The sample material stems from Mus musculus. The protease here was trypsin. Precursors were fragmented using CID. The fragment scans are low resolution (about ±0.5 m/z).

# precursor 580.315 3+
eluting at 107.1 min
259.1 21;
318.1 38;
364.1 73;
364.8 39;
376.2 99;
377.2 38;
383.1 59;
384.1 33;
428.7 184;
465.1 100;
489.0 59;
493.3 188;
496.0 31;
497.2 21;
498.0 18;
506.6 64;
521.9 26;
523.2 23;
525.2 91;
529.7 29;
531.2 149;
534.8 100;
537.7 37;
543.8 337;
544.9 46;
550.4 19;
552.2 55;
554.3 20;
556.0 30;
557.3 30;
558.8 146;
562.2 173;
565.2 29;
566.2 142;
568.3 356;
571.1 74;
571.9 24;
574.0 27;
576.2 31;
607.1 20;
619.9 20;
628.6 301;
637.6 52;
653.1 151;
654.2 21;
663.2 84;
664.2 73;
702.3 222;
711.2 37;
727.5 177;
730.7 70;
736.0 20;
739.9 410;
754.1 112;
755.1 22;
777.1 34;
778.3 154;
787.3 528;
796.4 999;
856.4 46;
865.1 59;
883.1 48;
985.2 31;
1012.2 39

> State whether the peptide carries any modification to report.
Yep: a TMT 6/10/11-plex tag on the N-terminus.

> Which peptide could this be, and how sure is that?
[TMT6plex]-LLTAVEETSTFGLE
P(correct): 0.99
Other candidates: none found

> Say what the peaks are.
796.4 → b13(2+)
787.3 → b13-H2O(2+)
739.9 → b12(2+)
543.8 → b8(2+)
628.6 → b4 or b10-H2O(2+)
702.3 → b11-H2O(2+)
493.3 → b7(2+)
428.7 → b6(2+)
727.5 → b5
653.1 → y6
566.2 → y5
754.1 → y7
534.8 → b8-H2O(2+)
465.1 → y4
856.4 → b6
318.1 → y3
711.2 → b11(2+)
557.3 → b3
755.1 → y7 isotope
654.2 → y6 isotope

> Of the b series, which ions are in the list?
b3, b5, b6, b7, b8, b11, b12 and b13.